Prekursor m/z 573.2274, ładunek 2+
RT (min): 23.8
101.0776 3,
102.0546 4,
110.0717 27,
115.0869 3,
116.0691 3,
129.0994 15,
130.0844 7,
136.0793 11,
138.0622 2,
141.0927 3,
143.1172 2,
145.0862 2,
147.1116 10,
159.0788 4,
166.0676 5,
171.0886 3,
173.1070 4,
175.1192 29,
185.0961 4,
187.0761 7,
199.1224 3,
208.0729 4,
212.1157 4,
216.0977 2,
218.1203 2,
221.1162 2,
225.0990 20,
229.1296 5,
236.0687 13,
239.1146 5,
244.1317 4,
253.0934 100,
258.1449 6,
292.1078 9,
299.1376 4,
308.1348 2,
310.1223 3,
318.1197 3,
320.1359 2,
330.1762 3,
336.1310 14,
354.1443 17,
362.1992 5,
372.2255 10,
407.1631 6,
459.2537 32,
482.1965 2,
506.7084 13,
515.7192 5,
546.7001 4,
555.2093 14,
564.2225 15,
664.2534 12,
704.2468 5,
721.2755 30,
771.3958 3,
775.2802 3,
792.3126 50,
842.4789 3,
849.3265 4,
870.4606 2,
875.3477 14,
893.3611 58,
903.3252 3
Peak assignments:
175.1192 y1
664.2534 y5
721.2755 y6
792.3126 y7
893.3611 y8
515.7192 y9++
253.0934 b2
354.1443 b3
482.1965 b5
704.2468 y6-NH3
775.2802 y7-NH3
875.3477 y8-H2O
506.7084 y9-H2O++
336.1310 b3-H2O
407.1631 b4-H2O
225.0990 a2
564.2225 p-H2O++
239.1146 int HT
102.0546 immonium E
110.0717 immonium H
Rank 1: DHTAGPNC(+45.99)ER [99%]
Modified residues: methylthio (MMTS) blocking on C8; Monoisotopic mass: 1144.4390 Da; Error: +1.1 ppm; Intensity explained: 64%; Backbone bonds with an ion: 6 of 9; Measured neutral mass: 1144.440 Da; Residues whose order the peaks leave open: P6-E9

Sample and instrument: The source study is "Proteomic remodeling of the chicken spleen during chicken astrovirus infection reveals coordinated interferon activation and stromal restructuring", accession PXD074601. The sample under study is from Gallus gallus. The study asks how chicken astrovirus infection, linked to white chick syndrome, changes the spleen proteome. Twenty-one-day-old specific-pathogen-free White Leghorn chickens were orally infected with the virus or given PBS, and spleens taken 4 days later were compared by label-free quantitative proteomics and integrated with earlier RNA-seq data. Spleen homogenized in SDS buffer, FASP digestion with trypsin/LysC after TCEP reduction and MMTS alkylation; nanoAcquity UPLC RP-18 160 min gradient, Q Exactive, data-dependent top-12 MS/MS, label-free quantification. Conditions of this sample: strain: specific-pathogen-free White Leghorn; material: spleen; time: 4 days post-infection. Protein cleavage by trypsin. What were the spectra measured on? Q Exactive.